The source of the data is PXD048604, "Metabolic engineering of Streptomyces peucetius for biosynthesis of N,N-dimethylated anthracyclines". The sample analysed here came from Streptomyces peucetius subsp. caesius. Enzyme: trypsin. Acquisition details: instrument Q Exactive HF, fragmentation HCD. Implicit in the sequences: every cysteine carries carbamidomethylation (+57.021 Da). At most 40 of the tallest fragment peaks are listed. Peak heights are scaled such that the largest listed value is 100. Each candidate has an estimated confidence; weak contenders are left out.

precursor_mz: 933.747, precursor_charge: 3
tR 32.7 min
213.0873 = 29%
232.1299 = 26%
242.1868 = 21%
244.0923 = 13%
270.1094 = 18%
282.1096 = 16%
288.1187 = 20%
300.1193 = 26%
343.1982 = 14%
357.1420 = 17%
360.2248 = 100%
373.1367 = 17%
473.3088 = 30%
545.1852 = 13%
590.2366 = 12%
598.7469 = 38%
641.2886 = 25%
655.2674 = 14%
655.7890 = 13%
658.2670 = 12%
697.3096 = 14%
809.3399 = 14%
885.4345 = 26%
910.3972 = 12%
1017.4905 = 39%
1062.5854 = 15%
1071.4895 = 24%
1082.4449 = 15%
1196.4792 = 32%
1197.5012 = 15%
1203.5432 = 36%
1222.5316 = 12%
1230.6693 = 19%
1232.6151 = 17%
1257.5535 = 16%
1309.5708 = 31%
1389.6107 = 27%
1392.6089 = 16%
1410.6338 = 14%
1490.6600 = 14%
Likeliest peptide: SPDGSVEHTGDNLTGEGEGDDEQIKVN (firm)
Monoisotopic mass: 2798.2115 Da | Matched intensity: 75% | Bonds covered: 13 of 26 | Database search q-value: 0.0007 | Observed mass: 2798.219 Da | Cleavage: one end was not made by the enzyme | Order taken from the database: S1-D3, S5-H8, G10-D11, G15-E16, G17-E18, G19-Q23, V26-N27
Assignments: 232.1299 = y2 | 360.2248 = y3 | 473.3088 = y4 | 1017.4905 = y9 | 1203.5432 = y11 | 1389.6107 = y13 | 1490.6600 = y14 | 300.1193 = b3 | 357.1420 = b4 | 809.3399 = b8 | 910.3972 = b9 | 1082.4449 = b11 | 1196.4792 = b12 | 598.7469 = b12^2 | 1309.5708 = b13 | 1410.6338 = b14 | 343.1982 = y3-NH3 | 282.1096 = b3-H2O | 590.2366 = b12-NH3^2 | 1392.6089 = b14-H2O | 697.3096 = b14-NH3^2 | 213.0873 = int. PD | 242.1868 = int. IK | 244.0923 = int. GEG | 270.1094 = int. PDG | 288.1187 = int. TGE | 373.1367 = int. DEQ